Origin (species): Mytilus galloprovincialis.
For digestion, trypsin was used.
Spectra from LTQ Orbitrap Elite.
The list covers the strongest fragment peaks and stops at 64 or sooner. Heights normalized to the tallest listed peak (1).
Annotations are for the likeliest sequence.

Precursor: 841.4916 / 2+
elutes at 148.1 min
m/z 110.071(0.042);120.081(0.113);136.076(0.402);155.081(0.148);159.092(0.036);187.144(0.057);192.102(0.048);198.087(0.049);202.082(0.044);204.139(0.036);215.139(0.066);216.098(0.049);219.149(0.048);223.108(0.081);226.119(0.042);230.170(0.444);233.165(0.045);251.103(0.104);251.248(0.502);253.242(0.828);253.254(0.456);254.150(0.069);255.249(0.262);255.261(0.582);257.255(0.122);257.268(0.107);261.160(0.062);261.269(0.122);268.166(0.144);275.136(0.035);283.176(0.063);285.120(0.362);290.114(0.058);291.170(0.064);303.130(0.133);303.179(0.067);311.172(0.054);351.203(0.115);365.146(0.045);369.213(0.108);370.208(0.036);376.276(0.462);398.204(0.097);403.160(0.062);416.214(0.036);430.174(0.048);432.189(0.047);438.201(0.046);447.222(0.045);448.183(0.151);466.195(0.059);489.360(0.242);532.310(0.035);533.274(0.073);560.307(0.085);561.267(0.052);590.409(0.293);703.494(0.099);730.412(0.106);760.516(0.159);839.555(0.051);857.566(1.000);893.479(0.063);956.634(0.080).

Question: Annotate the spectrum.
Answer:
- y(1), 376.276
- y(2), 489.360
- y(3), 590.409
- y(4), 703.494
- y(5), 760.516
- y(6), 857.566
- y(7), 956.634
- b(2), 251.103
- b(4), 365.146
- b(5), 466.195
- y(6)-H2O, 839.555
- b(3)-H2O, 290.114
- b(5)-H2O, 448.183
- b(6)-H2O, 561.267
- a(2), 223.108
- a(5), 438.201
- internal GGT-H2O, 198.087
- internal SGG, 202.082
- internal GGT, 216.098
- internal VPG, 254.150
- internal PGL, 268.166
- internal SGGT, 303.130
- internal PGLT, 369.213
- immonium F, 120.081
- immonium Y, 136.076
- tag ion, 230.170

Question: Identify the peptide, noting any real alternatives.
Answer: YSGGTIFVPGLTIK(+229.16)
P(correct): 0.99

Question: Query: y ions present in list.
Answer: y1, y2, y3, y4, y5, y6 and y7.

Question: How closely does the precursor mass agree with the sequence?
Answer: With a calculated m/z of 841.4900, the error comes to +2.0 ppm.